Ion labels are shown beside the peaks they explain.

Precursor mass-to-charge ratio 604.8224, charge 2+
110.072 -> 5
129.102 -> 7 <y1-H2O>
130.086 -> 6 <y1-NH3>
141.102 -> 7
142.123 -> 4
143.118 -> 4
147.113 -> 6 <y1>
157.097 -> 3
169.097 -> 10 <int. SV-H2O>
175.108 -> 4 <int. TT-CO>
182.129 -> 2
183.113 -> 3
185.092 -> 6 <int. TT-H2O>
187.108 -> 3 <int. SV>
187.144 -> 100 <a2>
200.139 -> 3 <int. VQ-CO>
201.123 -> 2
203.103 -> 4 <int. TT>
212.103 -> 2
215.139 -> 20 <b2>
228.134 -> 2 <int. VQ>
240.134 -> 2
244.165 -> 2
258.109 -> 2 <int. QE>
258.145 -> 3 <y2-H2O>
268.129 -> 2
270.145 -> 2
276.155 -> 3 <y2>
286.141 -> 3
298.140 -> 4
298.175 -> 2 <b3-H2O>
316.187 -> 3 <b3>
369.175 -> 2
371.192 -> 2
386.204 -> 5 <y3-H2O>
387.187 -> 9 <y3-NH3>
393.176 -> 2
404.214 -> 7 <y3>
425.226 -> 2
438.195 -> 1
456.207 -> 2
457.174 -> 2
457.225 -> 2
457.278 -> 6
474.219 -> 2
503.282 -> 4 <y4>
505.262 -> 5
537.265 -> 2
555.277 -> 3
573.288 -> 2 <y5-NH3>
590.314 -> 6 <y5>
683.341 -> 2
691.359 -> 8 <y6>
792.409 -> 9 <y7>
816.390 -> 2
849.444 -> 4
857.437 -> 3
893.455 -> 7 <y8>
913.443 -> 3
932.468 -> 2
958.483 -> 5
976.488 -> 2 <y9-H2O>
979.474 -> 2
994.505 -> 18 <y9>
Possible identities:
- TITTTTSVQEK (prob. 99%)
Modified residues: none | Error: +0.5 ppm | Bonds covered: 9 of 10 | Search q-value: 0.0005 | Neutral mass: 1207.630 Da | Order not fixed by the main ion series: T1-I2

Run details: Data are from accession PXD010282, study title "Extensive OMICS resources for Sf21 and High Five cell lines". The study's record names Spodoptera frugiperda and Trichoplusia ni. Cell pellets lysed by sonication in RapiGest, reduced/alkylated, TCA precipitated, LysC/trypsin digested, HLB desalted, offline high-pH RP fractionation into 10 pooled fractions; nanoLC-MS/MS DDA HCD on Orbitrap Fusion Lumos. The digesting enzyme was trypsin. Fragments with a clear isotope pattern were recalculated as singly charged ions.